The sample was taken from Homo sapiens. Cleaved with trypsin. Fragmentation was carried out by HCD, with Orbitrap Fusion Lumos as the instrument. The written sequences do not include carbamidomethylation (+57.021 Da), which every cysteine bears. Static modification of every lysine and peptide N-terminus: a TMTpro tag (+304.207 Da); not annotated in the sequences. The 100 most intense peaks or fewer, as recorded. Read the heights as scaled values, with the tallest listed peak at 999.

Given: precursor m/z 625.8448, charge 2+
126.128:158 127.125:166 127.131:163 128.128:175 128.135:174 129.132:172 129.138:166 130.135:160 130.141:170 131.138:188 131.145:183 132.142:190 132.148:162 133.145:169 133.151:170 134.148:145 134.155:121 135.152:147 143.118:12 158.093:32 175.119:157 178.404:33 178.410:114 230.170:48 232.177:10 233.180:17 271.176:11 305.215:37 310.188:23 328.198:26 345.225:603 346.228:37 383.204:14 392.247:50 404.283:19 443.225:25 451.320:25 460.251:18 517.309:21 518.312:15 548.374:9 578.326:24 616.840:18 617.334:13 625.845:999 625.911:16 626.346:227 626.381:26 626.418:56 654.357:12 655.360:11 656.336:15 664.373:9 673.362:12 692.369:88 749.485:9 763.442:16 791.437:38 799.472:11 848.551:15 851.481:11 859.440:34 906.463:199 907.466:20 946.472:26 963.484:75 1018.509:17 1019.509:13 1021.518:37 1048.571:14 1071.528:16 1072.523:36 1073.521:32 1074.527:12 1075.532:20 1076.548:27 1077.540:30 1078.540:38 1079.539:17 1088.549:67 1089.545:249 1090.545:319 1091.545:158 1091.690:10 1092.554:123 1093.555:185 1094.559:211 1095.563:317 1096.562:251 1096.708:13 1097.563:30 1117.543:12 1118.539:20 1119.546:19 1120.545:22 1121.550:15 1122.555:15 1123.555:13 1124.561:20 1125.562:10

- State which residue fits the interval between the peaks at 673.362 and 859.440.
  The step is 186.078; tryptophan (W) has residue mass 186.079 and matches it.

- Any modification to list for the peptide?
  Negative.

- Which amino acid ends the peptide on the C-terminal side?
  Arginine [R].

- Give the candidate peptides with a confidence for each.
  {"SWNVDGLR": "almost certain"}

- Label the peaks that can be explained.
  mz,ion
625.845,p++
345.225,y3
626.346,p++ isotope
906.463,b5
132.142,reporter ion
131.138,reporter ion
131.145,reporter ion
128.128,reporter ion
128.135,reporter ion
129.132,reporter ion
133.151,reporter ion
130.141,reporter ion
133.145,reporter ion
127.125,reporter ion
129.138,reporter ion
127.131,reporter ion
132.148,reporter ion
130.135,reporter ion
126.128,reporter ion
175.119,y1
135.152,reporter ion
134.148,reporter ion
134.155,reporter ion
692.369,b3
963.484,b6
392.247,b1
791.437,b4
346.228,y3 isotope
305.215,cleaved tag
859.440,y7
158.093,y1-NH3
328.198,y3-NH3
443.225,y4-NH3
578.326,b2
907.466,b5 isotope
616.840,p-H2O++
460.251,y4
763.442,a4
656.336,y6-NH3
617.334,p-NH3++
673.362,y6
271.176,y2-NH3
664.373,a3

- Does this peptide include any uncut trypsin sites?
  There are none.